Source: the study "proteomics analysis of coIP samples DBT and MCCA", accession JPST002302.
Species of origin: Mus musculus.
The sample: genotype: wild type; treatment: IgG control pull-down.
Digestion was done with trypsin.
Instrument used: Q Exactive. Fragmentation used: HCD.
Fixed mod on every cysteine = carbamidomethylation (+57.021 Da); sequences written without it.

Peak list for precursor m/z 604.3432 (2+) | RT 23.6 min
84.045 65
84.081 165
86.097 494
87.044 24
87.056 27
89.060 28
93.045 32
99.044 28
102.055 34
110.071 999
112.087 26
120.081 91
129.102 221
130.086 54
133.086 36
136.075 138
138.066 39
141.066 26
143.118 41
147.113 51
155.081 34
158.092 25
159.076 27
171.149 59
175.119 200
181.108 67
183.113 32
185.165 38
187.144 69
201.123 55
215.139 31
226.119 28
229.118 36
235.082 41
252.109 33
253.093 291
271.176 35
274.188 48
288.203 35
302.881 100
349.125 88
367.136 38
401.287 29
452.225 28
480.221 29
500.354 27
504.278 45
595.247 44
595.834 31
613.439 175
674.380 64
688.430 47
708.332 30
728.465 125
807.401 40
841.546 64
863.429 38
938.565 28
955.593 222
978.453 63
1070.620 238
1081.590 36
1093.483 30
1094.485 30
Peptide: HN[+0.9840]NLDLVIIR - 0.99
Mods: deamidation on N2; Bond coverage: 9 of 9; From protein: Isocitrate dehydrogenase [NAD] subunit, mitochondrial (Idh3b, Q91VA7); Protein's organism: Mus musculus; Residues whose order the peaks leave open: none
Matched peaks:
84.045 65 n/a
84.081 165 n/a
86.097 494 imm L/I
87.044 24 n/a
87.056 27 imm N
89.060 28 n/a
93.045 32 n/a
99.044 28 n/a
102.055 34 n/a
110.071 999 imm H
112.087 26 imm R-NH3
120.081 91 n/a
129.102 221 n/a
130.086 54 n/a
133.086 36 n/a
136.075 138 n/a
138.066 39 n/a
141.066 26 n/a
143.118 41 n/a
147.113 51 n/a
155.081 34 n/a
158.092 25 y1-NH3
159.076 27 n/a
171.149 59 n/a
175.119 200 y1
181.108 67 n/a
183.113 32 n/a
185.165 38 n/a
187.144 69 n/a
201.123 55 internal-LD-CO
215.139 31 n/a
226.119 28 n/a
229.118 36 internal-LD
235.082 41 b2-H2O
252.109 33 n/a
253.093 291 b2
271.176 35 y2-NH3
274.188 48 n/a
288.203 35 y2
302.881 100 n/a
349.125 88 b3-H2O
367.136 38 b3
401.287 29 y3
452.225 28 a4
480.221 29 b4
500.354 27 y4
504.278 45 n/a
595.247 44 b5
595.834 31 p-NH3++
613.439 175 y5
674.380 64 n/a
688.430 47 n/a
708.332 30 b6
728.465 125 y6
807.401 40 b7
841.546 64 y7
863.429 38 n/a
938.565 28 y8-NH3
955.593 222 y8
978.453 63 n/a
1070.620 238 y9
1081.590 36 n/a
1093.483 30 n/a
1094.485 30 n/a